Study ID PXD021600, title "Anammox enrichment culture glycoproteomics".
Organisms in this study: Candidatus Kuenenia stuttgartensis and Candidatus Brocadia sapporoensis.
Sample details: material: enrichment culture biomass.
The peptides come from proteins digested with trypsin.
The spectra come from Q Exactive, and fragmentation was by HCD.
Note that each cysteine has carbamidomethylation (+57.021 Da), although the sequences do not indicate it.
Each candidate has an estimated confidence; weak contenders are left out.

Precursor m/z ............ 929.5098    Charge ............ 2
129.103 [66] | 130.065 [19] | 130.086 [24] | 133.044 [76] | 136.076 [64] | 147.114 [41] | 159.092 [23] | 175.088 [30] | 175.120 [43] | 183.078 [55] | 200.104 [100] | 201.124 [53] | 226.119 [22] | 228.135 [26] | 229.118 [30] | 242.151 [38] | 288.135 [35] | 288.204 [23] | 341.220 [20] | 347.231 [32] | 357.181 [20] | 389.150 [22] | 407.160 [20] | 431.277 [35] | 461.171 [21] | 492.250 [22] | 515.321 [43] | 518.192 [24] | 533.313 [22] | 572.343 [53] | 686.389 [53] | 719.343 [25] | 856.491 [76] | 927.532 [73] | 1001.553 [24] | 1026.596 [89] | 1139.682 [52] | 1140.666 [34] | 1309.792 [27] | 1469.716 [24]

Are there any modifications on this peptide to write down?
No modifications to list.

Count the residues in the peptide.
The peptide has 19 residues.

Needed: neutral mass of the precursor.
Neutral mass = 2 × (m/z − 1.00728) = 1857.005 Da.

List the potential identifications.
AQYDAGLIVAGINGPATVK
Assignment confidence: 99%
Lower-ranked matches: none

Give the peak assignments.
200.104 (b2); 1026.596 (y11); 856.491 (y9); 927.532 (y10); 129.103 (y1-H2O); 136.076 (imm. Y); 183.078 (b2-NH3); 201.124 (int(TV)); 572.343 (y6); 686.389 (y7); 1139.682 (y12); 515.321 (y5); 147.114 (y1); 242.151 (int(AGL)); 347.231 (y3); 1309.792 (y14); 228.135 (int(IN)); 719.343 (b7); 130.086 (y1-NH3); 226.119 (int(GPA)); 461.171 (b4-NH3); 341.220 (int(IVAG)); 357.181 (int(DAGL)); 407.160 (int(QYD))

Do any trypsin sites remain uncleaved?
Missed sites: 0.

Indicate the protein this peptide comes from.
Hypothetical (Triheme) protein (KsCSTR_28140, Q1Q0T9, Kuenenia stuttgartiensis), residues 144 to 162.

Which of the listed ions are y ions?
y1, y3, y5, y6, y7, y9, y10, y11, y12 and y14.

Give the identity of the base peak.
At m/z 200.104: b2, corresponding to the first 2 residues (AQ), charge 1+.